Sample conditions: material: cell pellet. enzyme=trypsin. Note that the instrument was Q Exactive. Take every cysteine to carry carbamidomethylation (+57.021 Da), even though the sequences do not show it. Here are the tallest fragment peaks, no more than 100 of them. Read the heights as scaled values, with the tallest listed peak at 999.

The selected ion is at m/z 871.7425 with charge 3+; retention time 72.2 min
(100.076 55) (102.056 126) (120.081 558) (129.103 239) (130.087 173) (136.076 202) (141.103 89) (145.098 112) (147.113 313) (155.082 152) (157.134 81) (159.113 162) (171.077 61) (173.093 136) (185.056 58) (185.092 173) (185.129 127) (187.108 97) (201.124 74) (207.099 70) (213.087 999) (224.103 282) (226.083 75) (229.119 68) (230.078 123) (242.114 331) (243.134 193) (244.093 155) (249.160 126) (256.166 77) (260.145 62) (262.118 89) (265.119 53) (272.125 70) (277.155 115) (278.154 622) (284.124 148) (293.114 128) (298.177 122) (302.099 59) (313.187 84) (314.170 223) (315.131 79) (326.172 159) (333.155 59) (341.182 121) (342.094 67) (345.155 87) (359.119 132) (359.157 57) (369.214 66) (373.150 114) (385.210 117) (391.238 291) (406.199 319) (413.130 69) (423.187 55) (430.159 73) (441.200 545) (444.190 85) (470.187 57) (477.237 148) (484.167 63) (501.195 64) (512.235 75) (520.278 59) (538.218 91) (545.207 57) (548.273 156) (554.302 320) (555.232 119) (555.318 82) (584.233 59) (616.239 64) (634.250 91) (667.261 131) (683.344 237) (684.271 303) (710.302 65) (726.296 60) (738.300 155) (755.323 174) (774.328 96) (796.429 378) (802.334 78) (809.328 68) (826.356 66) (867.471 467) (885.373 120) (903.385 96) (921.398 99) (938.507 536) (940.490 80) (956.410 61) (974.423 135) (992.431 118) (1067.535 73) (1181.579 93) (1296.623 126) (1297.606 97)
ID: ATSVGDEGGFAPDIDNEAALEYIMK (almost certain, 99%)
Formula: C113H173N27O42S
Monoisotopic mass: 2612.1952 Da
Precursor error: +4.0 ppm
Explained intensity: 57%
Bonds covered: 14 of 24
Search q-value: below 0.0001
Protein match: Enolase (eno, A0AA87NK67)
Location: 199-223
Measured neutral mass: 2612.206 Da
Residues whose order the peaks leave open: A1-T2, S3-G9, P12-I14, N16-E17
Fragment annotation:
mz,ion
278.154,y2
120.081,F immonium
441.200,int(PDID)
938.507,y8
867.471,y7
796.429,y6
242.114,b3-H2O
554.302,y4
406.199,int(LEY)
147.113,y1
391.238,y3
129.103,y1-H2O
683.344,y5
314.170,int(ALE)
136.076,Y immonium
130.087,y1-NH3
326.172,int(PDI)
244.093,int(EGG)
155.082,b2-H2O
477.237,int(ALEY)
284.124,int(APD)
173.093,b2
974.423,b11-H2O
359.119,int(DNE)
102.056,E immonium
1296.623,y11
341.182,b4-H2O
992.431,b11
385.210,int(EAAL)
145.098,a2
921.398,b10
903.385,b10-H2O
774.328,b9
1181.579,y10
262.118,int(GGF)
315.131,int(NEA)
256.166,int(AAL)
226.083,int(EGG-H2O)
430.159,int(DNEA)
272.125,int(VGD)
260.145,y2-H2O
333.155,int(GGFA)
302.099,int(GDE)
359.157,int(SVGD)